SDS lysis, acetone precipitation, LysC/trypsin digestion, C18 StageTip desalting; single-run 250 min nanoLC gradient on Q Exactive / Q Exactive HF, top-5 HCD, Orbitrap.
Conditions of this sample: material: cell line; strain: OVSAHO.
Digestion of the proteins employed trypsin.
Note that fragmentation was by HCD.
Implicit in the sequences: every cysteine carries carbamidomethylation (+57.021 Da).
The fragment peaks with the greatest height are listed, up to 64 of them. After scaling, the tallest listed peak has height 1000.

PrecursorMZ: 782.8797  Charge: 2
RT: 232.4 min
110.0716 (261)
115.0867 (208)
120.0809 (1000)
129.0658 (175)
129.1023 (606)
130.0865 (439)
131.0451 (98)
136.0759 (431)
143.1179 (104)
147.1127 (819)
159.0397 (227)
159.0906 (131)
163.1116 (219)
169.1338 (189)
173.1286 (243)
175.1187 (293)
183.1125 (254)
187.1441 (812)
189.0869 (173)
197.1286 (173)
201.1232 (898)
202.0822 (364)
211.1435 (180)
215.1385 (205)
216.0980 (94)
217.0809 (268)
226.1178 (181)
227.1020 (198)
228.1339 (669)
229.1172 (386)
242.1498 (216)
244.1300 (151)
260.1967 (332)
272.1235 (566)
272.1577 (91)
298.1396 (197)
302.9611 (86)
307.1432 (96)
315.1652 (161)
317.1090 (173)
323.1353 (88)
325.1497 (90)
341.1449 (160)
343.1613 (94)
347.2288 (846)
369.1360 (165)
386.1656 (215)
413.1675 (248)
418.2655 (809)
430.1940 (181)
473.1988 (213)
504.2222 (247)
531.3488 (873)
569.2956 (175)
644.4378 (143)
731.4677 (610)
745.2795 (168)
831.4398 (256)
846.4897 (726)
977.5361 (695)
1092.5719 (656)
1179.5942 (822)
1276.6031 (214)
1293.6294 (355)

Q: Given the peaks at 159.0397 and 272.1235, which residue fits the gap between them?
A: Taking the difference yields 113.0838, in agreement with leucine or isoleucine (L/I), residue mass 113.0841.

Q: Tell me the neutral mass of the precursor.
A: Neutral mass: 1563.745 Da; formula: (m/z − 1.00728) × 2.

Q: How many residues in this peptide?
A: The peptide has 14 residues.

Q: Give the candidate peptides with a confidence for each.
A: [Carbamyl]-DLNSDMDSILASLK - firm, 99%

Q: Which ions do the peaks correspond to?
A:
147.1127  y_1
260.1967  y_2
347.2288  y_3
418.2655  y_4
531.3488  y_5
644.4378  y_6
731.4677  y_7
846.4897  y_8
977.5361  y_9
1092.5719  y_10
1179.5942  y_11
1293.6294  y_12
159.0397  b_1
272.1235  b_2
386.1656  b_3
473.1988  b_4
129.1023  y_1-18
130.0865  y_1-17
1276.6031  y_12-17
369.1360  b_3-17
131.0451  a_1
244.1300  a_2
173.1286  int(SI-28)
183.1125  int(SI-18)
201.1232  int(SI)
202.0822  int(NS)
228.1339  int(LN)
272.1577  int(LAS)
315.1652  int(LNS)
317.1090  int(NSD)
430.1940  int(LNSD)

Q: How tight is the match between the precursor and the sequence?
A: The computed m/z is 782.8798; the error is therefore -0.1 ppm.

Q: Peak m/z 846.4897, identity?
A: That peak, m/z 846.4897, is y_8: the last 8 residues (DSILASLK), charge 1+.